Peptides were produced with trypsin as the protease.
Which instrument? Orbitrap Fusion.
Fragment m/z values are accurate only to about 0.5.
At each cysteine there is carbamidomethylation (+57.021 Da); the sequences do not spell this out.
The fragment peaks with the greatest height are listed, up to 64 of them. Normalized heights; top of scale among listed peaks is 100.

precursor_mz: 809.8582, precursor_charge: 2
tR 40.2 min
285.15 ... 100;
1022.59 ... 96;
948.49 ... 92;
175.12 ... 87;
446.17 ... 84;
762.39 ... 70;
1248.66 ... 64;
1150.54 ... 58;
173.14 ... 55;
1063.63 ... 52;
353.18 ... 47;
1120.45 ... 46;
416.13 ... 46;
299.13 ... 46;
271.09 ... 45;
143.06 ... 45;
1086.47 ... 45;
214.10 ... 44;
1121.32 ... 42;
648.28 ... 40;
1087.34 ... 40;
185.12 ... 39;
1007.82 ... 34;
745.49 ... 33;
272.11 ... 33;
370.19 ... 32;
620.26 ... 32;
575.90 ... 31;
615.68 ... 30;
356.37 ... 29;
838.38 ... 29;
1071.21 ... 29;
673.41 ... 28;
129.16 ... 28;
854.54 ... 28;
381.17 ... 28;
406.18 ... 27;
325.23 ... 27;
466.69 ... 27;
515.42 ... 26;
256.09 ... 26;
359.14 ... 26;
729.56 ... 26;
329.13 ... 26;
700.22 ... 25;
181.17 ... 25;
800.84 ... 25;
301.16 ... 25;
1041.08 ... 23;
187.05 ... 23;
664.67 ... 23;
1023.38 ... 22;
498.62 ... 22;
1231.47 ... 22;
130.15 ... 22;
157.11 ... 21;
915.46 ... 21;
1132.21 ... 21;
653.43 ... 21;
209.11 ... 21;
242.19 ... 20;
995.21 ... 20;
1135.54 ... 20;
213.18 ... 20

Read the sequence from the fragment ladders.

The precursor ion (m/z 809.8582, charge 2+) has a neutral mass of 1617.702 Da.

Here is the y series, read from the C-terminus and starting from water plus a proton (19.018):
y1 175.12: +156.10 = R
y3 359.14: +184.02 = a gap that fits A + L/I, or P + S (order open)
y4 446.17: +87.03 = S
y6 648.28: +202.11 = a gap that fits A + M, or D + S, or T + T (order open)
y7 762.39: +114.11 = N
y8 948.49: +186.10 = W
y9 1063.63: +115.14 = D
y10 1120.45: +56.82 = G
y11 1248.66: +128.21 = K/Q
Step from the final y ion to the whole peptide (MH+): 370.05 = unidentified residues

Start at 1.007 (a proton) and follow the b series from the N-terminus:
b2 143.06: +142.05 = perhaps A + A
b3 256.09: +113.03 = L/I

b 256.09 plus y 1248.66 differs from the neutral mass plus two protons by 114.97 = D

The steps fix <142.05>LD(K/Q)GDWN<202.11>S<184.02>R, where a mass stands for residues that they leave open. L stands for leucine or isoleucine, which have the same mass.

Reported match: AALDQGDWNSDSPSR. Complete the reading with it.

AA accounts for the 142.05 gap (calc. 142.074).
SD accounts for the 202.11 gap (calc. 202.059).
PS accounts for the 184.02 gap (calc. 184.085).
Its calculated mass is 1617.702 Da, and the precursor gives 1617.702.

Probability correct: 99%
Ion assignments: 175.12 is y1+, 359.14 is y3+, 446.17 is y4+, 648.28 is y6+, 762.39 is y7+, 948.49 is y8+, 1063.63 is y9+, 1120.45 is y10+, 1248.66 is y11+, 143.06 is b2+, 256.09 is b3+, 157.11 is y1-H2O+, 1231.47 is y11-NH3+, 673.41 is y12-H2O++, 353.18 is b4-H2O+, 800.84 is precursor-H2O++